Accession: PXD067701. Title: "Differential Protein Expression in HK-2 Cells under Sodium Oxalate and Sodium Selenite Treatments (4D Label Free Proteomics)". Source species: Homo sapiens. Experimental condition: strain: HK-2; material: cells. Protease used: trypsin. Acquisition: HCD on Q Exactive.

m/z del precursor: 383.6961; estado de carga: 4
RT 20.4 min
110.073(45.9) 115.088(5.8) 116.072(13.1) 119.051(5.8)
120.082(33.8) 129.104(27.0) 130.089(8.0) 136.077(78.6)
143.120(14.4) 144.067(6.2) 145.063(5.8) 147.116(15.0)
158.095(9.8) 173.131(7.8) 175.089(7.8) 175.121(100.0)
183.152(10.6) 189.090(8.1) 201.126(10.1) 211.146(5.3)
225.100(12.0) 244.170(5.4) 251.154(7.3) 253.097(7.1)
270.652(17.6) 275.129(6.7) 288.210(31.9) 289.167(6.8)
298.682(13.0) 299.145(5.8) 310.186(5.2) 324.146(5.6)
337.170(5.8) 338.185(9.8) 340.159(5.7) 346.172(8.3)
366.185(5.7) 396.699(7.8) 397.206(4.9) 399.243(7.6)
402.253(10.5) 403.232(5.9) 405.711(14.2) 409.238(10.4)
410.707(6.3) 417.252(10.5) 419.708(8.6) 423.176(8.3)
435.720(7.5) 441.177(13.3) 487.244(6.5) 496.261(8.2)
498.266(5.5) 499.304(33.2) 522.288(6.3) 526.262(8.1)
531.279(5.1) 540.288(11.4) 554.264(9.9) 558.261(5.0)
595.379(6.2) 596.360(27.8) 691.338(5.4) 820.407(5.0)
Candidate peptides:
* TIPIDGDFFSYTR, probability 90%
Mods: none; Calculated mass: 1530.7355 Da; Intensity explained: 30%; Bonds covered: 4 of 12; Source protein: Aldehyde dehydrogenase, mitochondrial (ALDH2, P05091); Position in protein: 160-172; Taxon: Homo sapiens; Neutral mass: 1530.755 Da
Annotation: 175.12 is y1, 136.08 is immonium Y, 120.08 is immonium F, 158.10 is y1-NH3, 526.26 is y4, 410.71 is y6^2+, 337.17 is y5^2+, 820.41 is y6
Looks chimeric with: DTSHIPPLNR (3+), giving 289.17 is y2, 441.18 is b4, 499.30 is y4, 554.26 is b5, 596.36 is y5